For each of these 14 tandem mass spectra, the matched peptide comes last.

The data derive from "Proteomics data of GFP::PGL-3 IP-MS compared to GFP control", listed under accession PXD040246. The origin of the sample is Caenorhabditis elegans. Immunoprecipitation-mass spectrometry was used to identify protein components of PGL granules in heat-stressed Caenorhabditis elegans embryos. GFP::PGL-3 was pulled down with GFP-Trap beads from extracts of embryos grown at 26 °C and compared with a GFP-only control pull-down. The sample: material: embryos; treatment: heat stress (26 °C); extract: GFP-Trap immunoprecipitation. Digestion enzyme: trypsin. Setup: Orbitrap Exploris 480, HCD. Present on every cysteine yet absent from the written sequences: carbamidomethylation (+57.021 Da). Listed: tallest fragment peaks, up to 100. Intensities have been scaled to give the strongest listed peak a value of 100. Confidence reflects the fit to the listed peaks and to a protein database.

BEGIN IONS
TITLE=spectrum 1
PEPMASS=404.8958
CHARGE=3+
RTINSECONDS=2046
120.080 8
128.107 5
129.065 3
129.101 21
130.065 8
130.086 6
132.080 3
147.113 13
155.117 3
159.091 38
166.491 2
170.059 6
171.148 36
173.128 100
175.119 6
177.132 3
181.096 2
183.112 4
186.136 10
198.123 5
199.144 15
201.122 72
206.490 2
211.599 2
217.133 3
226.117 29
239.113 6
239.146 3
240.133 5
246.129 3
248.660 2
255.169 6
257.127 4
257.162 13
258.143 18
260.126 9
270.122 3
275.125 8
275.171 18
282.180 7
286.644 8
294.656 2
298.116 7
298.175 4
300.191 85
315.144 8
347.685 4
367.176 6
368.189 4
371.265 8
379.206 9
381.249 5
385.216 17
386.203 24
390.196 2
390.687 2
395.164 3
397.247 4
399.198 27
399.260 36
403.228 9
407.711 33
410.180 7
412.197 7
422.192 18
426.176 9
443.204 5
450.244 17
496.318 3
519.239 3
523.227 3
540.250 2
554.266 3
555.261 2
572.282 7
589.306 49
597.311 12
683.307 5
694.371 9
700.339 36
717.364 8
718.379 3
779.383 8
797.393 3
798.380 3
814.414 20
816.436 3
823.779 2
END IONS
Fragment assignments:
147.11	y1 +K
275.17	y2 +Q
403.23	y3 +Q
589.31	y4 +W
717.36	y5 +Q
814.41	y6 +P
407.71	y6++
201.12	b2 +TV
300.19	b3 +V
399.26	b4 +V
129.10	y1-H2O
130.09	y1-NH3
257.16	y2-H2O
258.14	y2-NH3
385.22	y3-H2O
386.20	y3-NH3
572.28	y4-NH3
286.64	y4-NH3++
700.34	y5-NH3
797.39	y6-NH3
399.20	y6-NH3++
183.11	b2-H2O
282.18	b3-H2O
381.25	b4-H2O
173.13	a2
371.27	a4
171.15	internal VV-CO
198.12	internal PQ-CO
199.14	internal VV
226.12	internal PQ
315.14	internal QW
412.20	internal PQW
443.20	internal QWQ
540.25	internal PQWQ
159.09	imm. W
Best match: TVVVPQWQQK
Match probability: 99%
Alternative assignments: nothing close
Formula: C56H89N15O15; Precursor error: -0.6 ppm; Bond coverage: 8 of 9; Measured neutral mass: 1211.666 Da

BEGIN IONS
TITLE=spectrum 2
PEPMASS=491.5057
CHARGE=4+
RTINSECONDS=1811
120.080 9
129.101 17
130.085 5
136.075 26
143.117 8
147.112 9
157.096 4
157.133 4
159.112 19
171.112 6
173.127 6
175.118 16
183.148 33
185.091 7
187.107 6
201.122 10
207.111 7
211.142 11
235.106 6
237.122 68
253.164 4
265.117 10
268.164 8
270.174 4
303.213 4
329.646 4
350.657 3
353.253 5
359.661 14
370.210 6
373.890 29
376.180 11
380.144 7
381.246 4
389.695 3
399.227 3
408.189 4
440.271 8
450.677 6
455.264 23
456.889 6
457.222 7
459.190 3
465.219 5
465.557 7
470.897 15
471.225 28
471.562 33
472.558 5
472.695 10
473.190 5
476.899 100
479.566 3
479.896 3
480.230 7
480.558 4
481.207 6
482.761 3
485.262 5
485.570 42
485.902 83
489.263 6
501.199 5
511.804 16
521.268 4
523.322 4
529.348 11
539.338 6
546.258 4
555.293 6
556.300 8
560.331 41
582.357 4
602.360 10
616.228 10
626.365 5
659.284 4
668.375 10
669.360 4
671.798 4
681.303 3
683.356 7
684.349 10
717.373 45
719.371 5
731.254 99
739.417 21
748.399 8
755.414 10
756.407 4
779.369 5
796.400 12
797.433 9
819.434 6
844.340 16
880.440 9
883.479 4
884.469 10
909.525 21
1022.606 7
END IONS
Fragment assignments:
175.12	y1 +R
303.21	y2 +K
440.27	y3 +H
539.34	y4 +V
270.17	y4++
668.38	y5 +E
739.42	y6 +A
370.21	y6++
909.53	y8 +GI
455.26	y8++
1022.61	y9 +L
511.80	y9++
560.33	y10++ +P
373.89	y10+++
501.20	b4
616.23	b5 +D
731.25	b6 +D
844.34	b7 +I
268.16	internal PLG
381.25	internal IPLG
Best match: RDDNDDIPLGIAEVHKR
Match probability: 99%
Alternative assignments: nothing close
Formula: C82H135N27O29; Precursor error: +0.9 ppm; Bond coverage: 12 of 16; Protein's organism: Caenorhabditis elegans; Measured neutral mass: 1961.994 Da

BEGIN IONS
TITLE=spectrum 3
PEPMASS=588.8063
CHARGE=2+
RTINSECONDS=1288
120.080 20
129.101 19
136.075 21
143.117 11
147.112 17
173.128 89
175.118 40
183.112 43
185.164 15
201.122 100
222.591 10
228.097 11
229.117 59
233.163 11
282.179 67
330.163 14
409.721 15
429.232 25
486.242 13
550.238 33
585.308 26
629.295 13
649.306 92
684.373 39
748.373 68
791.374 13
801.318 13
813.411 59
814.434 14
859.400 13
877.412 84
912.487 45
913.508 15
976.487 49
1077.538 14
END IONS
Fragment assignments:
175.12	y1 +R
550.24	y4 +NNM[Oxidation]
649.31	y5 +V
748.37	y6 +V
877.41	y7 +E
976.49	y8 +V
1077.54	y9 +T
201.12	b2 +VT
429.23	b4 +VE
486.24	y4-CH4SO
585.31	y5-CH4SO
684.37	y6-CH4SO
859.40	y7-H2O
912.49	y8-CH4SO
183.11	b2-H2O
282.18	b3-H2O
173.13	a2
229.12	internal VE
330.16	internal TVE
Best match: VTVEVVNNM[Oxidation]R
Match probability: 99%
Alternative assignments: nothing close
Formula: C48H85N15O17S; Precursor error: +1.0 ppm; Bond coverage: 7 of 9; Protein's organism: Caenorhabditis elegans; Measured neutral mass: 1175.598 Da

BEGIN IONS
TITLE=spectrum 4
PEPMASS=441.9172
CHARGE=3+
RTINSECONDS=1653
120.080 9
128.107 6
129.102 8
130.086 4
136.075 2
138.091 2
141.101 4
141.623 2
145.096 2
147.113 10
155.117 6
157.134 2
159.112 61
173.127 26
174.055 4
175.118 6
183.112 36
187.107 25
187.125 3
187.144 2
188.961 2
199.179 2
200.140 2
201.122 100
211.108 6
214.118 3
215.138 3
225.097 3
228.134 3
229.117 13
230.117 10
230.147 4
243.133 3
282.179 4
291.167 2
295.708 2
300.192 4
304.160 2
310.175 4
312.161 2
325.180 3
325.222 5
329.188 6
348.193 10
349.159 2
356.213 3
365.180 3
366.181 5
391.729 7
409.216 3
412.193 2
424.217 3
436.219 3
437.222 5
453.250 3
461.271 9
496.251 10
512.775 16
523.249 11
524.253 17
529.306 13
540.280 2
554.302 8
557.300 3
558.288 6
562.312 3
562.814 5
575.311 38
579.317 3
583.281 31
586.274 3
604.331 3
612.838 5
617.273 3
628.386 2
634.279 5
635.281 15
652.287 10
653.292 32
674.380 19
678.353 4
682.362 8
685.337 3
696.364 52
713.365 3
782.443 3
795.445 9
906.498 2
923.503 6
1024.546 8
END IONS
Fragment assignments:
175.12	y1 +R
304.16	y2 +E
554.30	y4 +HI
682.36	y5 +Q
795.45	y6 +L
923.50	y7 +Q
1024.55	y8 +T
512.78	y8++
562.31	y9++ +V
612.84	y10++ +T
201.12	b2 +VT
300.19	b3 +V
575.31	b10++
453.25	y7-H2O++
604.33	y10-NH3++
183.11	b2-H2O
282.18	b3-H2O
173.13	a2
Best match: VTVTQLQHIER
Match probability: 99%
Alternative assignments: nothing close
Formula: C57H98N18O18; Precursor error: -0.7 ppm; Bond coverage: 9 of 10; Protein's organism: Caenorhabditis elegans; Measured neutral mass: 1322.730 Da

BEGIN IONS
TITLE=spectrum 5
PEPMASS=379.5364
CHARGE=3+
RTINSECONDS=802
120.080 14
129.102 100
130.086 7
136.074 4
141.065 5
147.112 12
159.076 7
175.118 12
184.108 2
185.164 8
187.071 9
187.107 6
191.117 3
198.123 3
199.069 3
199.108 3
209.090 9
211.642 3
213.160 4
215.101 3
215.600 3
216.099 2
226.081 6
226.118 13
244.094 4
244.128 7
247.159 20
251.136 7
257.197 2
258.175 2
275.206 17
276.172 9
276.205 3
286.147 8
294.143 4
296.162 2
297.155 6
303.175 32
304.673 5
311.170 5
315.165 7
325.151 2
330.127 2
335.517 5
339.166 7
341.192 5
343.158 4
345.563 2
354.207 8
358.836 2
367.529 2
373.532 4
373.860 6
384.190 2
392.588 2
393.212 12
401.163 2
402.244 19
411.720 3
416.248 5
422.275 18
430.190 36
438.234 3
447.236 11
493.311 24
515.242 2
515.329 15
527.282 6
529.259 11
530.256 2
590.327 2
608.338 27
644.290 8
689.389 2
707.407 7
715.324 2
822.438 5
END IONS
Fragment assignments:
147.11	y1 +K
275.21	y2 +K
422.28	y3 +F
211.64	y3++
493.31	y4 +A
247.16	y4++
608.34	y5 +D
304.67	y5++
707.41	y6 +V
354.21	y6++
822.44	y7 +D
411.72	y7++
447.24	y8++ +A
341.19	y9+++ +K
244.13	b2 +DK
315.17	b3 +A
430.19	b4 +D
215.60	b4++
529.26	b5 +V
644.29	b6 +D
715.32	b7 +A
129.10	y1-H2O
130.09	y1-NH3
257.20	y2-H2O
590.33	y5-H2O
296.16	y5-NH3++
689.39	y6-H2O
438.23	y8-H2O++
226.12	b2-H2O
297.16	b3-H2O
373.53	p-H2O+++
373.86	p-NH3+++
159.08	internal AD-CO
187.07	internal AD
187.11	internal DV-CO
215.10	internal DV
276.17	internal FK
330.13	internal DVD
401.16	internal ADVD
120.08	imm. F
Best match: DKADVDAFKK
Match probability: 99%
Alternative assignments: nothing close
Formula: C50H81N13O17; Precursor error: +0.0 ppm; Bond coverage: 9 of 9; Protein's organism: Caenorhabditis elegans; Measured neutral mass: 1135.587 Da

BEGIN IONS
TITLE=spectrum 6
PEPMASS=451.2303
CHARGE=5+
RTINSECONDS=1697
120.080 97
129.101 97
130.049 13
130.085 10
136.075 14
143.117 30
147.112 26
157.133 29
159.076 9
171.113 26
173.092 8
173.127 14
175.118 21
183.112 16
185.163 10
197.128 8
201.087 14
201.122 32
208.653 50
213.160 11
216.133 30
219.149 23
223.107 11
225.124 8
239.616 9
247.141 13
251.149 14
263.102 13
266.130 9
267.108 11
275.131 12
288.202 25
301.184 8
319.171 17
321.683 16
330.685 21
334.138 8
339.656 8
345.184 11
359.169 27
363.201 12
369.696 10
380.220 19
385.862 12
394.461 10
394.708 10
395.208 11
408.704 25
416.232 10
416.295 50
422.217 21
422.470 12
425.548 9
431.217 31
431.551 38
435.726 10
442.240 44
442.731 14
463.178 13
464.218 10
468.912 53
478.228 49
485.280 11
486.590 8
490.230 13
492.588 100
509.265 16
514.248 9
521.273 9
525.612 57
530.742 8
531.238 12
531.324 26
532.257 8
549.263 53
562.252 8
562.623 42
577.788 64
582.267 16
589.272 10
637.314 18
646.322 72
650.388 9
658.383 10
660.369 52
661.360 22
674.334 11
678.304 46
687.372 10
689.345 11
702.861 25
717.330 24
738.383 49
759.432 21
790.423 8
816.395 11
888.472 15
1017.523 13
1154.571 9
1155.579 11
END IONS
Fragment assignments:
147.11	y1 +K
416.30	y3 +LR
208.65	y3++
531.32	y4 +D
660.37	y5 +E
330.69	y5++
759.43	y6 +V
380.22	y6++
888.47	y7 +E
1017.52	y8 +E
509.27	y8++
1154.57	y9 +H
577.79	y9++
646.32	y10++ +H
431.22	y10+++
702.86	y11++ +L
468.91	y11+++
738.38	y12++ +A
492.59	y12+++
525.61	y13+++ +V
216.13	b2 +SK
363.20	b3 +F
478.23	b4 +D
239.62	b4++
549.26	b5 +A
678.30	b6 +E
339.66	b6++
129.10	y1-H2O
130.09	y1-NH3
321.68	y5-H2O++
637.31	y10-H2O++
266.13	b5-H2O++
143.12	internal VA-CO
171.11	internal VA
173.09	internal AE-CO
201.09	internal AE
251.15	internal LH
263.10	internal FD
267.11	internal HE
334.14	internal FDA
463.18	internal FDAE
120.08	imm. F
431.55	y10+++ M+1
1155.58	y9 M+1
Best match: SKFDAEVALHHEEVEDLRK
Match probability: 99%
Alternative assignments: nothing close
Formula: C98H154N28O33; Precursor error: -3.6 ppm; Bond coverage: 16 of 18; Protein's organism: Caenorhabditis elegans; Measured neutral mass: 2251.115 Da

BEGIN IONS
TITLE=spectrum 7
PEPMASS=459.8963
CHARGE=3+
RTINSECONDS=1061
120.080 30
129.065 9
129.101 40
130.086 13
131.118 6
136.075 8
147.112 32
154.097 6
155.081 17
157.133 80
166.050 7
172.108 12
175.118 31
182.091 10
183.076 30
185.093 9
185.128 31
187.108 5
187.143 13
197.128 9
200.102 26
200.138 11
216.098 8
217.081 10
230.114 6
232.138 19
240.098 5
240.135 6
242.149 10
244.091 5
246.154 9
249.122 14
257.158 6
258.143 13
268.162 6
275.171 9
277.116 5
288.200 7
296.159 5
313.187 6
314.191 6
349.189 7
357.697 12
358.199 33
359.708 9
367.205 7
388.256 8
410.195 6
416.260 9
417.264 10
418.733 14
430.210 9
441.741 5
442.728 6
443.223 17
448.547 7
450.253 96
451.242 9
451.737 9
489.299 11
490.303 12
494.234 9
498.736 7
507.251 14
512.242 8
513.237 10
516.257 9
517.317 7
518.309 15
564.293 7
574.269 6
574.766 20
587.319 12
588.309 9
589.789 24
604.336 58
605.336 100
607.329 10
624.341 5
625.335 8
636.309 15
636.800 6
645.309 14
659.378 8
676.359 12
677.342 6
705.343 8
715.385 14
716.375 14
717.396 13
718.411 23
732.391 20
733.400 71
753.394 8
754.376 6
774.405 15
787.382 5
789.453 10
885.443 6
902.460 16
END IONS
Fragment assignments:
175.12	y1 +R
288.20	y2 +L
659.38	y5 +ENK
774.41	y6 +D
902.46	y7 +Q
451.74	y7++
516.26	y8++ +E
589.79	y9++ +F
200.10	b2 +AQ
200.14	y3-NH3++
257.16	y4-NH3++
885.44	y7-NH3
442.73	y7-H2O++
443.22	y7-NH3++
507.25	y8-H2O++
645.31	y10-NH3++
182.09	b2-H2O
183.08	b2-NH3
172.11	a2
120.08	imm. F
Best match: AQFEQDENKLR
Match probability: 99%
Alternative assignments: nothing close
Formula: C58H92N18O21; Precursor error: -1.0 ppm; Bond coverage: 7 of 10; Protein's organism: Caenorhabditis elegans; Measured neutral mass: 1376.667 Da

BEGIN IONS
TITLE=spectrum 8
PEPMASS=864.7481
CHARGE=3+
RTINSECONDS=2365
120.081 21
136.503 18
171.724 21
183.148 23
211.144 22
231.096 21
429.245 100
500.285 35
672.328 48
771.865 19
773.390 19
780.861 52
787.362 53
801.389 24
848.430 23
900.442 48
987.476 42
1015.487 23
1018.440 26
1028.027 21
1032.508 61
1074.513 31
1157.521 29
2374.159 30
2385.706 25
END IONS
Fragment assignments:
429.25	y4
500.29	y5 +A
672.33	y7 +GD
787.36	y8 +D
900.44	y9 +L
987.48	y10 +S
1074.51	y11 +S
780.86	y15++
1032.51	b9
771.87	y15-H2O++
1015.49	b9-NH3
183.15	internal PL-CO
211.14	internal PL
120.08	imm. F
Best match: GKENLNFTQPLEM[Oxidation]SSLDGDAPQGK
Match probability: 90%
Alternative assignments: nothing close
Formula: C109H174N30O41S; Precursor error: +2.0 ppm; Bond coverage: 8 of 23; Protein's organism: Caenorhabditis elegans; Measured neutral mass: 2591.222 Da

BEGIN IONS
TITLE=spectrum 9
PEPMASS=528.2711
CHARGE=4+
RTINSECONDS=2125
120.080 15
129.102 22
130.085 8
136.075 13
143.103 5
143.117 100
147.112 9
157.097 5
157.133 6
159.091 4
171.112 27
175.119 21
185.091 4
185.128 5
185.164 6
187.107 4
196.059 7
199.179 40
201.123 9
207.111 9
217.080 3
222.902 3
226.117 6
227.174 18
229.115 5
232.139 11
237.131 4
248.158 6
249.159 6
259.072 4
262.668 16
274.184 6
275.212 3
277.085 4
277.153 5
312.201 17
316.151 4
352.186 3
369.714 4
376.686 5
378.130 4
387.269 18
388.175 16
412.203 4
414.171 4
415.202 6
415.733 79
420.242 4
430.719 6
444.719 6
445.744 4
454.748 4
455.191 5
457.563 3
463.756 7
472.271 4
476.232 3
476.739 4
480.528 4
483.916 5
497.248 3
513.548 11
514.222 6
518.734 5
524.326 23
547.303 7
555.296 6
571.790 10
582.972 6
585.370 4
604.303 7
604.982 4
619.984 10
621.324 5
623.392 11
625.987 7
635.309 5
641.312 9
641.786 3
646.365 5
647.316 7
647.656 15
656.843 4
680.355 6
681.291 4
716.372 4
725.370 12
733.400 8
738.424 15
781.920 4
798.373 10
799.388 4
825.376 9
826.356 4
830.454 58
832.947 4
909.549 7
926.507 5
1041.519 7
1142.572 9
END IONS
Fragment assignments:
175.12	y1 +R
274.18	y2 +V
387.27	y3 +L
524.33	y4 +H
262.67	y4++
623.39	y5 +V
312.20	y5++
738.42	y6 +D
369.71	y6++
420.24	y7++ +T
926.51	y8 +S
463.76	y8++
1041.52	y9 +D
1142.57	y10 +T
571.79	y10++
621.32	y11++ +V
656.84	y12++ +A
725.37	y13++ +H
483.92	y13+++
781.92	y14++ +L
555.30	y15+++ +T
604.30	y16+++ +M[Oxidation]
647.32	y17+++ +E
680.36	y18+++ +V
171.11	b2 +AV
798.37	b7
454.75	y8-H2O++
716.37	y13-H2O++
143.12	a2
316.15	internal VTD
378.13	internal EM[Oxidation]T
647.66	y17+++ M+1
Best match: AVEM[Oxidation]TLHAVTDSTDVHLVR
Match probability: 99%
Alternative assignments: nothing close
Formula: C89H148N26O31S; Precursor error: +1.3 ppm; Bond coverage: 18 of 18; Protein's organism: Caenorhabditis elegans; Measured neutral mass: 2109.055 Da

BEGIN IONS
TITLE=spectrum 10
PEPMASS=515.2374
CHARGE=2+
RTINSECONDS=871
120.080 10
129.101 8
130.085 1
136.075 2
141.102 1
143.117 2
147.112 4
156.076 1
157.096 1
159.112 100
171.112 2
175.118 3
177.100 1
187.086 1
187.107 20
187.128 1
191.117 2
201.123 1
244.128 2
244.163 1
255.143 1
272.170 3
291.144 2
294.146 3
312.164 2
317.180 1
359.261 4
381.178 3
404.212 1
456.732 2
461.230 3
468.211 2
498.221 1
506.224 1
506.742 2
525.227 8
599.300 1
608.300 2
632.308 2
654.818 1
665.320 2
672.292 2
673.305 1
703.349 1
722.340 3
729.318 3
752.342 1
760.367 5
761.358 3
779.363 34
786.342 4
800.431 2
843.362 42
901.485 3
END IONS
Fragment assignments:
147.11	y1 +K
294.15	y2 +M[Oxidation]
381.18	y3 +S
468.21	y4 +S
525.23	y5 +G
672.29	y6 +F
729.32	y7 +G
786.34	y8 +G
843.36	y9 +G
187.11	b2 +SV
244.13	b3 +G
129.10	y1-H2O
130.09	y1-NH3
317.18	y3-CH4SO
404.21	y4-CH4SO
461.23	y5-CH4SO
608.30	y6-CH4SO
665.32	y7-CH4SO
722.34	y8-CH4SO
779.36	y9-CH4SO
159.11	a2
506.22	p-H2O++
157.10	internal VG
120.08	imm. F
Best match: SVGGGFGSSM[Oxidation]K
Match probability: 99%
Alternative assignments: nothing close
Formula: C42H68N12O16S; Precursor error: +0.5 ppm; Bond coverage: 9 of 10; Protein's organism: Caenorhabditis elegans; Measured neutral mass: 1028.460 Da

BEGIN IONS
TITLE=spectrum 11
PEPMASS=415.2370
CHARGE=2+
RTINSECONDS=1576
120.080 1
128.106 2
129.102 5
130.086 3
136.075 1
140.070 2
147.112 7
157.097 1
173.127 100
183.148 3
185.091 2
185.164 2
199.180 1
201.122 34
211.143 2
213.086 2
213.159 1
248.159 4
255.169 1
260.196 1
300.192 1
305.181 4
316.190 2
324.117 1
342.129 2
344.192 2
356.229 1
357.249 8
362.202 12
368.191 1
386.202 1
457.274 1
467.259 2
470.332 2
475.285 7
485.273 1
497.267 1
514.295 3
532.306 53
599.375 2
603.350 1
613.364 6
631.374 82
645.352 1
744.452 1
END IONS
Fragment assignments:
147.11	y1 +K
260.20	y2 +I
357.25	y3 +P
470.33	y4 +L
599.38	y5 +E
300.19	y5++
129.10	y1-H2O
130.09	y1-NH3
213.09	b2-H2O
342.13	b3-H2O
Best match: ETELPIK
Match probability: 90%
Alternative assignments: nothing close
Formula: C37H64N8O13; Precursor error: +0.2 ppm; Bond coverage: 5 of 6; Measured neutral mass: 828.459 Da

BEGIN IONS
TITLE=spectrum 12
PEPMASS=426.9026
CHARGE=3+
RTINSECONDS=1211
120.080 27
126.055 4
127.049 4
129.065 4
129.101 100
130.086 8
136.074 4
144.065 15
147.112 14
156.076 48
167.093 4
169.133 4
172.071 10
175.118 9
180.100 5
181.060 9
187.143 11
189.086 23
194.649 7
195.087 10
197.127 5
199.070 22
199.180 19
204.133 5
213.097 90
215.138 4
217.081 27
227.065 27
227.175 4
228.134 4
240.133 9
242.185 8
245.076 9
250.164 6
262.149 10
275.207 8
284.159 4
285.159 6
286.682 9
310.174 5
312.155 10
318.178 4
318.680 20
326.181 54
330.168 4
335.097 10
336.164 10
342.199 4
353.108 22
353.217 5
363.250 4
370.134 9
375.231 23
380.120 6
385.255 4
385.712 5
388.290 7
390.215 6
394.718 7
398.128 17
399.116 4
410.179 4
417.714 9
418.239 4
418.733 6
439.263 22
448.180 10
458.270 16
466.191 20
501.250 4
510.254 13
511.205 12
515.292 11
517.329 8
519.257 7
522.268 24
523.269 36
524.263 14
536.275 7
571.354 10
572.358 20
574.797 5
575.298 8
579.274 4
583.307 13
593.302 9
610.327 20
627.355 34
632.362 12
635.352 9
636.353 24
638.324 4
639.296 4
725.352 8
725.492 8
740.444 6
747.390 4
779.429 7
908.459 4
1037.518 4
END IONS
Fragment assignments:
147.11	y1 +K
275.21	y2 +K
388.29	y3 +L
194.65	y3++
517.33	y4 +E
632.36	y5 +D
779.43	y6 +F
390.22	y6++
908.46	y7 +E
1037.52	y8 +E
519.26	y8++
583.31	y9++ +K
242.19	b2 +LK
129.10	y1-H2O
130.09	y1-NH3
250.16	y4-H2O++
510.25	y8-H2O++
574.80	y9-NH3++
353.22	b3-H2O
120.08	imm. F
Best match: LKEEFDELKK
Match probability: 90%
Alternative assignments: nothing close
Formula: C58H95N13O19; Precursor error: -0.6 ppm; Bond coverage: 9 of 9; Protein's organism: Caenorhabditis elegans; Measured neutral mass: 1277.686 Da

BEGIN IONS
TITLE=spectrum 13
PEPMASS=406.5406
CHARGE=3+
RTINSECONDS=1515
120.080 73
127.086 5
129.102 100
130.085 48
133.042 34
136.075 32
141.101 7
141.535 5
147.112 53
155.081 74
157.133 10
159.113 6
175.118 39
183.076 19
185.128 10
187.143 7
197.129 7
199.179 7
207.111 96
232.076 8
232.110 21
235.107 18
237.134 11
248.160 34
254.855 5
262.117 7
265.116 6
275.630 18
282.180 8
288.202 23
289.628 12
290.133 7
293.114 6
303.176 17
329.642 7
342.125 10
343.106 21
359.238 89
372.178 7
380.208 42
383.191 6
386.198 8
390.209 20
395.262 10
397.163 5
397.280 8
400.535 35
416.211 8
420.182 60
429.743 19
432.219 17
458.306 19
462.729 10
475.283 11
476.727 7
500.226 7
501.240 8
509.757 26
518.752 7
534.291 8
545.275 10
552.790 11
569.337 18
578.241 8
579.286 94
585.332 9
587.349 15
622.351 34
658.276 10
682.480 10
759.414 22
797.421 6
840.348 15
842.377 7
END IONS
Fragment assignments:
147.11	y1 +K
248.16	y2 +T
475.28	y4 +NI
622.35	y5 +F
759.41	y6 +H
380.21	y6++
429.74	y7++ +V
509.76	y8++ +C
545.28	y9++ +A
129.10	y1-H2O
130.09	y1-NH3
501.24	y8-NH3++
183.08	b2-NH3
343.11	b3-NH3
578.24	b5-H2O
289.63	b5-H2O++
840.35	b7-NH3
420.18	b7-H2O++
476.73	b8-H2O++
400.54	p-H2O+++
397.16	internal CVH
120.08	imm. F
133.04	imm. C(cam)
Best match: QACVHFNITK
Match probability: 99%
Alternative assignments: nothing close
Formula: C53H84N16O15S; Precursor error: -1.9 ppm; Bond coverage: 8 of 9; Protein's organism: Caenorhabditis elegans; Measured neutral mass: 1216.600 Da

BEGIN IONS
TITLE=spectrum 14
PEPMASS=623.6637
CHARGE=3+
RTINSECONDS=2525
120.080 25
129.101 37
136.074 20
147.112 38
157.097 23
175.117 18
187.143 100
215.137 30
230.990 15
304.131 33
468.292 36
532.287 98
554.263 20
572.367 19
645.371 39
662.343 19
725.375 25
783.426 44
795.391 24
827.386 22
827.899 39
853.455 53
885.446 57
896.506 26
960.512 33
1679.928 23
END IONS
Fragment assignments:
175.12	y1 +R
532.29	y4 +PM[Oxidation]L
645.37	y5 +L
960.51	y8 +DTV
783.43	y13++
885.45	y15++ +GM[Oxidation]
157.10	b2 +VG
304.13	b3 +M[Oxidation]
468.29	y4-CH4SO
725.38	y12-NH3++
853.46	y15-CH4SO++
554.26	b10-H2O++
129.10	a2
Best match: VGM[Oxidation]VQQHLDTVLPM[Oxidation]LR
Match probability: 90%
Alternative assignments: nothing close
Formula: C80H137N23O24S2; Precursor error: +2.4 ppm; Bond coverage: 7 of 15; Protein's organism: Caenorhabditis elegans; Measured neutral mass: 1867.969 Da